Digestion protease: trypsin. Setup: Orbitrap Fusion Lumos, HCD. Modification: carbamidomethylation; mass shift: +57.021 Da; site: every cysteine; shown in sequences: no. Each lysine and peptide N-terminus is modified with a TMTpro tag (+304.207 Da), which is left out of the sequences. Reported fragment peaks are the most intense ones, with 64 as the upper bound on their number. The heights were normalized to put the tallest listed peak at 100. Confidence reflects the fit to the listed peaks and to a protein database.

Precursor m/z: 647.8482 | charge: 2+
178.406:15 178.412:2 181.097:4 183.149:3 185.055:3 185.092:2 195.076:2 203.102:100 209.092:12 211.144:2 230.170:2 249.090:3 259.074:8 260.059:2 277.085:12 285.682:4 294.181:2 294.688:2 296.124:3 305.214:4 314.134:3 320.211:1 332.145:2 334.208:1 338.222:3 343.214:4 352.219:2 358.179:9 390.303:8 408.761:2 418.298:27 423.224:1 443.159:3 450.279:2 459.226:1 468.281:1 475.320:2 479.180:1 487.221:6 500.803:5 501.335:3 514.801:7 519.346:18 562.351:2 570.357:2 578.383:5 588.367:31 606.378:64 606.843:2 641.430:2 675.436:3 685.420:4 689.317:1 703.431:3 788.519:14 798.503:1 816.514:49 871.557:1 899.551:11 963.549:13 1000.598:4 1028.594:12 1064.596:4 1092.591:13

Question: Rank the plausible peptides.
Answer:
1. ITSPLM[Oxidation]EPS (prob. 0.99)

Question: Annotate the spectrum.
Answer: 183.149 int PL-CO, 185.092 y2-H2O, 203.102 y2, 211.144 int PL, 249.090 int M[Oxidation]E-CO, 259.074 int M[Oxidation]E-H2O, 277.085 int M[Oxidation]E, 305.214 cleaved tag, 314.134 y3-H2O, 332.145 y3, 358.179 int PLM[Oxidation], 390.303 a1, 418.298 b1, 479.180 y4, 487.221 int PLM[Oxidation]E, 501.335 b2-H2O, 519.346 b2, 578.383 a3, 588.367 b3-H2O, 606.378 b3, 675.436 a4, 685.420 b4-H2O, 689.317 y6, 703.431 b4, 788.519 a5, 798.503 b5-H2O, 816.514 b5, 899.551 b6-CH4SO, 963.549 b6, 1028.594 b7-CH4SO, 1064.596 a7, 1092.591 b7

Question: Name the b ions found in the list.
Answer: b1, b2, b3, b4, b5, b6 and b7.